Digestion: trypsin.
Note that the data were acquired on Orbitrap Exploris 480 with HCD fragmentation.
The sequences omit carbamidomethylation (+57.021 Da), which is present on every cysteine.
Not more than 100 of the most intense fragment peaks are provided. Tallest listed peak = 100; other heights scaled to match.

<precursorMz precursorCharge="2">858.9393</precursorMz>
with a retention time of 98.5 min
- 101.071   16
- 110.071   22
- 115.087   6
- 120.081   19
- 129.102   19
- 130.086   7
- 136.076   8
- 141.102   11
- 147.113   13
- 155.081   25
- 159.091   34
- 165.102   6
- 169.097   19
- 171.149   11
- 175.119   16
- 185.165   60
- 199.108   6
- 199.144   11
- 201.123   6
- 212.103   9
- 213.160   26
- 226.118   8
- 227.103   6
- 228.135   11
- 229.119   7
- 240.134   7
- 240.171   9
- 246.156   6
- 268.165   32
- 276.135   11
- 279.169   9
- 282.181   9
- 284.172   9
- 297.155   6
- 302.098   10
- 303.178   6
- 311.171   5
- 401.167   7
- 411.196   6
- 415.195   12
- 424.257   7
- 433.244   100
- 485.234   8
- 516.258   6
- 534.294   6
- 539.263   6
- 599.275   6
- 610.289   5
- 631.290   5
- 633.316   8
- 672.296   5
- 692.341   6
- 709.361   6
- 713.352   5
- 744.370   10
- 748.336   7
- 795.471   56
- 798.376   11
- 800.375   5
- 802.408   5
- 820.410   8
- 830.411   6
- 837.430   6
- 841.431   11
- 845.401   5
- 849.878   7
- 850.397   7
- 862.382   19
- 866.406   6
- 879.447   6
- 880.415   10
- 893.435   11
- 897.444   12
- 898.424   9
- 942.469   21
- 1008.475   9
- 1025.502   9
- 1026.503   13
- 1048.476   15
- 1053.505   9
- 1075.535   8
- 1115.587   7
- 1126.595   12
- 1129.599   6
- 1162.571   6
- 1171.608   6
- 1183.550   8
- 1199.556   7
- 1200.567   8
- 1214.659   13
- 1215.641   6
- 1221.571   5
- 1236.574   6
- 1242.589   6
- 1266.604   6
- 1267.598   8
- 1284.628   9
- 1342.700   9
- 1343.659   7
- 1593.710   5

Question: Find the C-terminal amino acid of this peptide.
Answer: Phenylalanine, F.

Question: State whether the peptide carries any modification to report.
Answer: Negative.

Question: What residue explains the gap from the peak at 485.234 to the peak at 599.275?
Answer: The difference is 114.041, which corresponds to asparagine (N), residue mass 114.043.

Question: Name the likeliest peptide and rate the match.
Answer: TSPQANQAVQTGTPGLF
Posterior probability: 90%
Alternative assignments: -

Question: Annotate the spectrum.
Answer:
ion	m/z
y(2)	279.169
y(4)	433.244
y(5)	534.294
y(8)	820.410
b(5)	485.234
b(6)	599.275
b(8)	798.376
b(9)	897.444
b(10)	1025.502
b(12)	1183.550
b(13)	1284.628
y(8)-H2O	802.408
b(9)-H2O	879.447
b(9)-NH3	880.415
b(10)-NH3	1008.475
b(13)-H2O	1266.604
b(13)-NH3	1267.598
int. PGL	268.165
int. PQA	297.155
int. PQAN	411.196
int. PQANQA	610.289
immonium Q	101.071
immonium F	120.081
Likely co-fragmented peptide: VLDDAVGIDHGFM[+15.9949]TTIHSYTGDQPTLDTMHK (4+), giving y(1) 147.113, b(2) 213.160, y(2) 284.172, y(4) 516.258, y(5) 631.290, y(6) 744.370, y(8) 942.469, y(14) 1593.710